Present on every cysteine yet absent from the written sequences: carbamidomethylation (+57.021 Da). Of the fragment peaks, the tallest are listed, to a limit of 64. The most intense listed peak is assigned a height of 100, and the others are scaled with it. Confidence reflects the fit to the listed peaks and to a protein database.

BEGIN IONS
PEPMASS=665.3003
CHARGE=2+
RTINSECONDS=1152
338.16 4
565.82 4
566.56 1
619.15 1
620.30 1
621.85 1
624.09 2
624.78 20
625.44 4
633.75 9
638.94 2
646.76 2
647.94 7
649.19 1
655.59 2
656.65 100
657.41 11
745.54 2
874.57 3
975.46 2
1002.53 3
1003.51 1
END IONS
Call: QAKQEM(ox)MEYR (prob. 60%); else QAKQEMM(ox)EYR (prob. 35%)
Source protein: Desmin (Des, P31001)
Position in protein: 315-324
Species: Mus musculus
Marked peaks (best match): y2+ = 338.16, y6+ = 874.57, y7+ = 1002.53, y8++ = 565.82, prec-H2O++ = 656.65, y7+ M+1 = 1003.51

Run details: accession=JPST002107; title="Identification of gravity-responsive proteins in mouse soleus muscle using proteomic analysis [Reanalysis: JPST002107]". Sample origin: Mus musculus. Experimental condition: strain: C57BL/6J; material: soleus muscle; treatment: hypergravity. The protease used was trypsin. Acquisition was done on LTQ Orbitrap Elite. MS2 resolution: low (0.5 m/z tolerance).